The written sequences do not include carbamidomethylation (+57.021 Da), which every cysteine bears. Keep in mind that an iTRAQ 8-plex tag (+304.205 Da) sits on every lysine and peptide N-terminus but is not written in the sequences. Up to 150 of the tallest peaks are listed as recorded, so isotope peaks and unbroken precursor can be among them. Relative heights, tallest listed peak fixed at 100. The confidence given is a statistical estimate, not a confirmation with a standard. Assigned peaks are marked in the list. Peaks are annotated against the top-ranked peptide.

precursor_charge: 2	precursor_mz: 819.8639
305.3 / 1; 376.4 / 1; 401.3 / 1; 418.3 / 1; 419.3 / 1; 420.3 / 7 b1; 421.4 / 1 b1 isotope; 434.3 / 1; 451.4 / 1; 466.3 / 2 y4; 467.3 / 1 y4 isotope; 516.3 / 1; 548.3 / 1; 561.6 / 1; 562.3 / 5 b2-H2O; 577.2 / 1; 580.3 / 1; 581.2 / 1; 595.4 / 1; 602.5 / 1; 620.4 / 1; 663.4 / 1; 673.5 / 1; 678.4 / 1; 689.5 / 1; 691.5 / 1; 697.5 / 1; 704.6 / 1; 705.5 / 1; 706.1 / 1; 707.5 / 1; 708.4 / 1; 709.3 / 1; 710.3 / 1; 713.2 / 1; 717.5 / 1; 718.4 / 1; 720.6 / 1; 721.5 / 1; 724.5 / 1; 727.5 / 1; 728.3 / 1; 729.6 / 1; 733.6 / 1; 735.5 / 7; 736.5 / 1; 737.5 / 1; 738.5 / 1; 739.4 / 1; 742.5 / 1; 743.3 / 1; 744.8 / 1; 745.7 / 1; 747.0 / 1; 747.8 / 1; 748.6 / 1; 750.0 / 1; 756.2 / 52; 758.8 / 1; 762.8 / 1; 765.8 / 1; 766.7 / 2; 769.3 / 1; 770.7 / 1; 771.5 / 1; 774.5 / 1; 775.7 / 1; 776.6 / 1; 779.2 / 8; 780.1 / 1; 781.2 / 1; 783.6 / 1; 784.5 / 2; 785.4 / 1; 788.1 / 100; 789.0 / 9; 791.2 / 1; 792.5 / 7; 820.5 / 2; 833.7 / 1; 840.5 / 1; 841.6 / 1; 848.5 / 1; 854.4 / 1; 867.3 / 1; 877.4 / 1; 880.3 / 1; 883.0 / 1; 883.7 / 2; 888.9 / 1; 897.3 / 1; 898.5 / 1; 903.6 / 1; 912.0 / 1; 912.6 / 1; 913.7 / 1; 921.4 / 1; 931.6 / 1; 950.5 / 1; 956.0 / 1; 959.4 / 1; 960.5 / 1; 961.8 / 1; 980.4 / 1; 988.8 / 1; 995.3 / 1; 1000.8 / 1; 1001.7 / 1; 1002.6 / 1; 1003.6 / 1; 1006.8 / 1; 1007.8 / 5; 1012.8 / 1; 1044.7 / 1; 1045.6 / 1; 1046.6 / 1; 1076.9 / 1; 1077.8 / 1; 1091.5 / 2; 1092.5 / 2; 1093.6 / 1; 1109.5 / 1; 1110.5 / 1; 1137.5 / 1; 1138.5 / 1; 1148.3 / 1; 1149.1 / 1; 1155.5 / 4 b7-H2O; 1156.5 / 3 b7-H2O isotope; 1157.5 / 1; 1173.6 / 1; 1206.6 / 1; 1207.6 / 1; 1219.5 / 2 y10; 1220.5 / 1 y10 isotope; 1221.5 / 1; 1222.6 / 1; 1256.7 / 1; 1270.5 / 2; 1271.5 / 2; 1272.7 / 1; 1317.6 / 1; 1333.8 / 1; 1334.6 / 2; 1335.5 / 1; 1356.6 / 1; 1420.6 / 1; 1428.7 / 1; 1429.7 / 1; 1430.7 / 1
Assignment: DCM[Oxidation]LGM[Oxidation]EFSGR
Conf.: good
PTMs: oxidation on M3 and oxidation on M6
Chemical formula: C59[13C]7H107N18[15N]O23S3
Theoretical neutral mass: 1637.7155 Da
Error: -1.3 ppm
Matched intensity: 8%
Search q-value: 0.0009
From protein: Fatty acid synthase (Fasn, P12785)
Precursor neutral mass: 1637.713 Da

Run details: Sample origin: Rattus rattus. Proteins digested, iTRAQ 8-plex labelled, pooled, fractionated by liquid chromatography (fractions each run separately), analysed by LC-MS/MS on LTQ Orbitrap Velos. The sample: material: INS-1E insulinoma cells; strain: INS-1E. Proteins were cut into peptides with trypsin. Acquisition: CID on LTQ Orbitrap Velos. Expect fragment mass errors of up to 0.5 m/z.